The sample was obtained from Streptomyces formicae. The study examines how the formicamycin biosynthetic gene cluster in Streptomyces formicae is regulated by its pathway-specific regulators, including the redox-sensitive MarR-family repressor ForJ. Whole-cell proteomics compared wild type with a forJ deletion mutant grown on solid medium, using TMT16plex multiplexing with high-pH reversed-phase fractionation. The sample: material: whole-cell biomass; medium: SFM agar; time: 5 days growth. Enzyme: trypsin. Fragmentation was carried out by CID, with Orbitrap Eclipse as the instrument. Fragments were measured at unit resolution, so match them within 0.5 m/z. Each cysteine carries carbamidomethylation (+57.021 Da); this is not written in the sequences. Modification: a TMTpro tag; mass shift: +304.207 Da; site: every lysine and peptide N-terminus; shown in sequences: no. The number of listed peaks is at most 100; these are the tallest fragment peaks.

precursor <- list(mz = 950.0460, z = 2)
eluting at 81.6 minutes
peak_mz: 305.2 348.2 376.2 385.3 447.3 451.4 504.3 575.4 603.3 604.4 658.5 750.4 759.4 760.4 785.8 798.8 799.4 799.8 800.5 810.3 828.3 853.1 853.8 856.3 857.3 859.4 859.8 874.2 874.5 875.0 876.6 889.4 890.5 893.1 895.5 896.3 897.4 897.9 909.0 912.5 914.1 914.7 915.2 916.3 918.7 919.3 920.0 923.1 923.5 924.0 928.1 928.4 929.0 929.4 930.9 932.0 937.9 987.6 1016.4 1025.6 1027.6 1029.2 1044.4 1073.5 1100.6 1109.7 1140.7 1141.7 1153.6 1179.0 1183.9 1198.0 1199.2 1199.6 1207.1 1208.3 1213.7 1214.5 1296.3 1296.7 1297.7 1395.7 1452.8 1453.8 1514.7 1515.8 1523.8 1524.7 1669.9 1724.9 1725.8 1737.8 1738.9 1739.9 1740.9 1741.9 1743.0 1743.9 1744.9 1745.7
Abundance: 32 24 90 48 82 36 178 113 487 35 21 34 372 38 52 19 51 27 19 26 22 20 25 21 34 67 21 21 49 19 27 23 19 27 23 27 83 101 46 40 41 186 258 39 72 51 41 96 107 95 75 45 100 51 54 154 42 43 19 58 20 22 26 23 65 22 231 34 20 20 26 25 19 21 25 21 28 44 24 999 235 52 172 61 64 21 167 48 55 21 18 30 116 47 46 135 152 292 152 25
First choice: AAGVPVLLDTSGEPLR (secure, 99%)
Mods: only the fixed ones; Molecular formula: C78[13C]7H144N20[15N]2O26; Monoisotopic mass: 1898.0798 Da; Share of listed intensity explained: 52%; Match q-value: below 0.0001; Species: Streptomyces formicae; Measured neutral mass: 1898.077 Da; Residues whose order the peaks leave open: S11-E13, P14-L15
Ion assignments: 348.2: a1 | 376.2: b1 | 385.3: y3 | 447.3: b2 | 504.3: b3 | 575.4: a4 | 603.3: b4 | 604.4: b4 isotope | 658.5: y6 | 759.4: y7 | 760.4: y7 isotope | 799.4: b6 | 857.3: y8-NH3 | 874.5: y8 | 912.5: b7 | 987.6: y9 | 1025.6: b8 | 1100.6: y10 | 1140.7: b9 | 1141.7: b9 isotope | 1199.6: y11 | 1213.7: a10 | 1296.7: y12 | 1297.7: y12 isotope | 1395.7: y13 | 1452.8: y14 | 1453.8: y14 isotope | 1514.7: b13 | 1515.8: b13 isotope | 1523.8: y15 | 1524.7: y15 isotope | 1724.9: b15 | 1725.8: b15 isotope